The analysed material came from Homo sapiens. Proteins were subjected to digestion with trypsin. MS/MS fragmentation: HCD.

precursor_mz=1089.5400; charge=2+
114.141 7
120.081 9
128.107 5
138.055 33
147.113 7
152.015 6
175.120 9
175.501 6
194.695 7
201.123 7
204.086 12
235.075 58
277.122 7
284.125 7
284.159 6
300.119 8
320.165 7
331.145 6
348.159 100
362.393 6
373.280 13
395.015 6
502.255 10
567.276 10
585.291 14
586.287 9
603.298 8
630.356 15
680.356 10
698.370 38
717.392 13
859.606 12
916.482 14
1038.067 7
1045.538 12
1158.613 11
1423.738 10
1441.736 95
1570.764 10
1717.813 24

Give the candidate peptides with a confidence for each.
1. M[Oxidation]SLIFEPADLEQASPATVSR, probability 99%

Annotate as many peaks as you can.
{"120.081": "imm. F", "175.120": "y1", "201.123": "internal SL", "235.075": "b2", "284.125": "internal PAD", "284.159": "b3-CH4SO", "320.165": "a3", "348.159": "b3", "630.356": "y6", "717.392": "y7", "916.482": "y9", "1045.538": "y10", "1158.613": "y11", "1423.738": "y14-H2O", "1441.736": "y14", "1570.764": "y15", "1717.813": "y16"}

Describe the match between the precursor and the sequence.
Referenced to the computed m/z of 1089.5410, the error is -0.9 ppm.

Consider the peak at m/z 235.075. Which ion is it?
Assignment for m/z 235.075: b2, i.e. the first 2 residues (MS), charge 1+.

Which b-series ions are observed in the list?
b2 and b3.